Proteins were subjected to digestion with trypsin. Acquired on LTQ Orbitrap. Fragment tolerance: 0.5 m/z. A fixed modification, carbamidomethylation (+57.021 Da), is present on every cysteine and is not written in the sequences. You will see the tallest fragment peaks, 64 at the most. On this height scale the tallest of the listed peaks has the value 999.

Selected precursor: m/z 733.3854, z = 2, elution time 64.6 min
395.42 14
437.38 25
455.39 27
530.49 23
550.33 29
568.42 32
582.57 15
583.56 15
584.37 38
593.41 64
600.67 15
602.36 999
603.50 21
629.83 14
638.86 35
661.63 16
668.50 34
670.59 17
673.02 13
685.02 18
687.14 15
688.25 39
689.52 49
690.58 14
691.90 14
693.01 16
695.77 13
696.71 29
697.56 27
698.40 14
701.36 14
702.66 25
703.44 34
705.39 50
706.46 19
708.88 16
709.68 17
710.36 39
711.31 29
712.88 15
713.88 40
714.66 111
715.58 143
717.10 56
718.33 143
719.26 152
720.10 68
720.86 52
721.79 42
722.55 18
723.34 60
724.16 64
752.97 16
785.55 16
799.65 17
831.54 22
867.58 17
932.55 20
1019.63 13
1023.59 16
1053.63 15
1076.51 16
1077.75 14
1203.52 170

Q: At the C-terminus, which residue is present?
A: It is arginine (R).

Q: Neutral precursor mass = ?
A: Neutral mass: 1464.756 Da; formula: (m/z − 1.00728) × 2.

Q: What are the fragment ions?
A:
| m/z | ion |
|---|---|
| 602.36 | y11(2+) |
| 668.50 | y6 |
| 831.54 | y7 |
| 1203.52 | y11 |

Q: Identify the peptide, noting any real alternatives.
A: YVPSSTYSSVTLR(+6)
ID confidence: near certain, 99%

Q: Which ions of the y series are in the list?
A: y6, y7 and y11.

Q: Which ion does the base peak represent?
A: m/z 602.36 is y11(2+): the last 11 residues (PSSTYSSVTLR), charge 2+.

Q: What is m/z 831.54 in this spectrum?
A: m/z 831.54 is y7: the last 7 residues (YSSVTLR), charge 1+.